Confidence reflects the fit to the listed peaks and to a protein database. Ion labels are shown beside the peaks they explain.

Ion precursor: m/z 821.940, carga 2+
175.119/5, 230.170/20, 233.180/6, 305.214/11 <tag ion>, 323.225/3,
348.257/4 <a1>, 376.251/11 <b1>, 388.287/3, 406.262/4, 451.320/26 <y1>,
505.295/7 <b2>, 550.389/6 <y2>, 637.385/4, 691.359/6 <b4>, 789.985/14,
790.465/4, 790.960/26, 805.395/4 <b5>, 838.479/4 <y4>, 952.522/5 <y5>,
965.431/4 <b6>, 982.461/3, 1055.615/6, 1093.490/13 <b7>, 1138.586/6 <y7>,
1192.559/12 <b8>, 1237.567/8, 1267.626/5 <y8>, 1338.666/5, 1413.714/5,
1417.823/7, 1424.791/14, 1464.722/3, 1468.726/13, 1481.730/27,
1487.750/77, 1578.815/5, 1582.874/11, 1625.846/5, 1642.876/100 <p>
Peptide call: [TMTpro]-AEGENC[Carbamidomethyl]QVK[TMTpro]
ID confidence: 99%
Not ruled out: none found
Modifications: a TMTpro tag on the N-terminus, carbamidomethylation on C6 and a TMTpro tag on K9 | Monoisotopic mass: 1641.8642 Da | Matched intensity: 44% | Bond coverage: 7 of 8 | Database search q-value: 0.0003 | Protein match: Cation-independent mannose-6-phosphate receptor (IGF2R, A0A9F2WI82) | Location: 1211-1219 | Taxon: Python bivittatus | Measured neutral mass: 1641.865 Da | Residues the ladder does not order: G3-E4

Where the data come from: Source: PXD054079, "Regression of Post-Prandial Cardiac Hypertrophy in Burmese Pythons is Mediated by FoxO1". This one is from Python bivittatus. Sample conditions: material: heart ventricle tissue; mixed: pooled feeding timepoints (TMT multiplex). The protease here was trypsin. Mass spectrometer: Q Exactive HF-X. Multiply charged fragments may be listed at their singly charged m/z, since the data were charge-deconvoluted.